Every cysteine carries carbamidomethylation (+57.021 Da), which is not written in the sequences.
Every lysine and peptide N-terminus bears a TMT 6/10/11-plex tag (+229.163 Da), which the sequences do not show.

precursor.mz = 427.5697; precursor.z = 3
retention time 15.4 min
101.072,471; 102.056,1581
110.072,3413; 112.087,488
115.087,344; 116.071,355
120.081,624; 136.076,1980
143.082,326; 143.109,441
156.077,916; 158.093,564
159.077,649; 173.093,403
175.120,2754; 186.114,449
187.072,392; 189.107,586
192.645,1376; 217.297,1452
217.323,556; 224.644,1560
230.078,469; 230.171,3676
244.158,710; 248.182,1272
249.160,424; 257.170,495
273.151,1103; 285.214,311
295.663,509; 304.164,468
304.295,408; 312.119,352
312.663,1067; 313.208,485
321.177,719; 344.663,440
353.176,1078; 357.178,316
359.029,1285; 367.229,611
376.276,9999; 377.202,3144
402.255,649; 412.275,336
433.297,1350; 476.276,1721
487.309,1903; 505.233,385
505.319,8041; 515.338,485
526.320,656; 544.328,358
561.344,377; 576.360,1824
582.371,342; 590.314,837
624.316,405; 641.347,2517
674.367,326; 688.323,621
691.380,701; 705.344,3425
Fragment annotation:
376.276: y1
505.319: y2
576.360: y3
691.380: y4
377.202: b1
476.276: b2
590.314: b3
705.344: b4
487.309: y2-H2O
244.158: y2-H2O++
674.367: y4-NH3
412.275: b2-CH4SO
526.320: b3-CH4SO
641.347: b4-CH4SO
688.323: b4-NH3
159.077: internal DA-CO
187.072: internal DA
230.078: internal ND
102.056: E immonium
230.171: cleaved tag
Putative peptide: M[Oxidation]VNDAEK (prob. 99%)
Modified residues: oxidation on M1 | Molecular formula: C48[13C]8H95N11[15N]2O18S | Theoretical neutral mass: 1279.6848 Da | Measured neutral mass: 1279.687 Da | Order not shown by the fragments: none

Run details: The sample originates from Rattus norvegicus. Sample details: material: adenohypophysis; multiplexed conditions: negative control and GnRH (gonadorelin) treated. Proteolytic enzyme: trypsin. Peptides were fragmented with HCD and the spectra were recorded on Q Exactive HF.